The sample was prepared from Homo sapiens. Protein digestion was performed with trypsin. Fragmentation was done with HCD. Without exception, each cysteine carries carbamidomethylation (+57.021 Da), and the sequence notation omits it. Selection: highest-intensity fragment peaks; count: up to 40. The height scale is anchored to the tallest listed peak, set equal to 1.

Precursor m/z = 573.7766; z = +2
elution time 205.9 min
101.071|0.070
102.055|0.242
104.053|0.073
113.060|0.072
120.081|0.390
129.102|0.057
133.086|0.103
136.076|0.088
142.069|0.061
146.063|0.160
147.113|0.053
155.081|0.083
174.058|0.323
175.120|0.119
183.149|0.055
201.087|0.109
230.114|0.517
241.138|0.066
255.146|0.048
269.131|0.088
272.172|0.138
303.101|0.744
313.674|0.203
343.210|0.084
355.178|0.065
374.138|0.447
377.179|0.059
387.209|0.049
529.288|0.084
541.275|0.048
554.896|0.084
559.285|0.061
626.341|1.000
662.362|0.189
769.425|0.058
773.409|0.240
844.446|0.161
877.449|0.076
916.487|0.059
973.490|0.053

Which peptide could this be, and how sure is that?
(ac)-MEAFPWAPR - high

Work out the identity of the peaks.
| m/z | ion |
|---|---|
| 102.055 | imm. E |
| 104.053 | imm. M |
| 120.081 | imm. F |
| 146.063 | a1 |
| 174.058 | b1 |
| 175.120 | y1 |
| 201.087 | int. EA |
| 255.146 | y2-17 |
| 272.172 | y2 |
| 303.101 | b2 |
| 313.674 | y5(2+) |
| 343.210 | y3 |
| 355.178 | int. PWA |
| 374.138 | b3 |
| 387.209 | y6(2+) |
| 529.288 | y4 |
| 626.341 | y5 |
| 773.409 | y6 |
| 844.446 | y7 |
| 973.490 | y8 |

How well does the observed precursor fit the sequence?
The computed m/z is 573.7737; the error is therefore +5.1 ppm.

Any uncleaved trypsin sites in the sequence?
There are none.